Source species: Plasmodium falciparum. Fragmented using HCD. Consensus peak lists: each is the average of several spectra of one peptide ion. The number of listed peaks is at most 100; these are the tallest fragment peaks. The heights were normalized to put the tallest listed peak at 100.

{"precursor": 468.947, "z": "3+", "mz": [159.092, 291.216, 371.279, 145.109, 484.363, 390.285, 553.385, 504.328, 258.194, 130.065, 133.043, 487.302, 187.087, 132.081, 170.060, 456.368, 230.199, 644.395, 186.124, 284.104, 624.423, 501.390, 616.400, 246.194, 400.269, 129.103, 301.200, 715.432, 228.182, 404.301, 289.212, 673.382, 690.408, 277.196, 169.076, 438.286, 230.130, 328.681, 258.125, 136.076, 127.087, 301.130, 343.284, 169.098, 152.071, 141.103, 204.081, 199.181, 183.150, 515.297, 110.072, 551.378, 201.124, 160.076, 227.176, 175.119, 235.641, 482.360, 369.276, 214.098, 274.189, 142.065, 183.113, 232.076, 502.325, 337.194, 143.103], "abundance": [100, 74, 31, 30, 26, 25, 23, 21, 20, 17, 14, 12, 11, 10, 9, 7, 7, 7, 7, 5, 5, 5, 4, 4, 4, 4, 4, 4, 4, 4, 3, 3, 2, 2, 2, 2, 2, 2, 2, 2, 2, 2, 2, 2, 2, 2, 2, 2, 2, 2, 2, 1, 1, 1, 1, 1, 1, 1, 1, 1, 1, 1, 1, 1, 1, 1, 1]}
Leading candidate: (itraq4)-ILLC(cam)AWNVK(itraq4)
Confidence: firm
Mods: an iTRAQ 4-plex tag on the N-terminus, carbamidomethylation on C4 and an iTRAQ 4-plex tag on K9 | Share of listed intensity explained: 72%
Ions assigned: 291.216 y1, 390.285 y2, 504.328 y3, 690.408 y4, 258.194 b1, 371.279 b2, 484.363 b3, 644.395 b4, 715.432 b5, 274.189 y1-NH3, 487.302 y3-NH3, 673.382 y4-NH3, 337.194 y4-NH3++, 230.199 a1, 343.284 a2, 456.368 a3, 616.400 a4, 199.181 LL-CO internal, 204.081 C(cam)A-CO internal, 227.176 LL internal, 230.130 AW-CO internal, 232.076 C(cam)A internal, 258.125 AW internal, 301.130 WN internal, 133.043 imm C(cam), 159.092 imm W, 145.109 tag ion